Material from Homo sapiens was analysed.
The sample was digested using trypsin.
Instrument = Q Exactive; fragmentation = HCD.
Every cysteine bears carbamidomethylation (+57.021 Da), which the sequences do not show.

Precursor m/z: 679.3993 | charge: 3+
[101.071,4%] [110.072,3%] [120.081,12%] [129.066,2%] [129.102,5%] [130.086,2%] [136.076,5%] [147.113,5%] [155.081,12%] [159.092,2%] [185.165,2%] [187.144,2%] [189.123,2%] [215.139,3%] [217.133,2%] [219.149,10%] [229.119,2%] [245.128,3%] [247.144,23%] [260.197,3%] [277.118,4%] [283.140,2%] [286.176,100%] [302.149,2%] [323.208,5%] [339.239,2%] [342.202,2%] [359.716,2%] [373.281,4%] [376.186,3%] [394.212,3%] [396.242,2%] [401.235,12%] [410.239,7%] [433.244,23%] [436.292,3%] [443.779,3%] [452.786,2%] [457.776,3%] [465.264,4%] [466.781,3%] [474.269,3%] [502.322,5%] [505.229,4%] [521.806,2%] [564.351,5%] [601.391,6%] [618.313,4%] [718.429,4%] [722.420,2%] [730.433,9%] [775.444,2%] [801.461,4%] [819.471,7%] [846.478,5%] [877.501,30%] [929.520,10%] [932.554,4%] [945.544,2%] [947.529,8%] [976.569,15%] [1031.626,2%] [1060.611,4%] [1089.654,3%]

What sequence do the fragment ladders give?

The 3+ precursor ion, m/z 679.3993, has neutral mass 2035.176 Da.

We read the y series from the C-terminus, starting from water plus a proton (19.018):
y1 147.113: +128.095 = K
y2 260.197: +113.084 = L/I
y3 373.281: +113.084 = L/I
y4 502.322: +129.041 = E
y5 601.391: +99.069 = V
y6 730.433: +129.042 = E
y7 877.501: +147.068 = F
y8 976.569: +99.068 = V
y9 1089.654: +113.085 = L/I
Delta (MH+ - last y): 946.53 = residues not identified by this step

b series, N-terminal residue first, counted from a proton (1.007):
b(n) 129.066: +128.059 = tentatively Q, or A + G, order unknown
b(n) 564.351: +435.285 = residues not identified by this step
b(n) 718.429: +154.078 = tentatively G + P, order unknown
b(n) 775.444: +57.015 = G
b(n) 846.478: +71.034 = A
b(n) 947.529: +101.051 = T
b(n) 1060.611: +113.082 = L/I

From these steps alone: [gap 128.059][gap 435.285][gap 154.078]GATLVFEVELLK. Any L could be I.

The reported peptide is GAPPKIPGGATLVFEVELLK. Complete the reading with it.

128.059 Da is GA, whose residues add up to 128.059.
435.285 Da is PPKI, whose residues add up to 435.285.
154.078 Da is PG, whose residues add up to 154.074.
Peptide mass: 2035.172 Da (calculated).

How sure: 99%
Annotated peaks:
* 101.071 = a2
* 120.081 = imm. F
* 129.066 = b2
* 129.102 = y1-H2O
* 130.086 = y1-NH3
* 147.113 = y1
* 187.144 = y3++
* 217.133 = b5-H2O++
* 260.197 = y2
* 283.140 = int. PGGA
* 286.176 = int. ATL
* 323.208 = int. PPK
* 339.239 = int. PKI
* 342.202 = int. VEL
* 359.716 = b8++
* 373.281 = y3
* 376.186 = int. VFE
* 436.292 = int. PPKI
* 465.264 = b11-H2O++
* 474.269 = b11++
* 502.322 = y4
* 505.229 = int. FEVE
* 521.806 = b12-H2O++
* 564.351 = b6
* 601.391 = y5
* 718.429 = b8
* 730.433 = y6
* 775.444 = b9
* 846.478 = b10
* 877.501 = y7
* 929.520 = b11-H2O
* 945.544 = b19++
* 947.529 = b11
* 976.569 = y8
* 1060.611 = b12
* 1089.654 = y9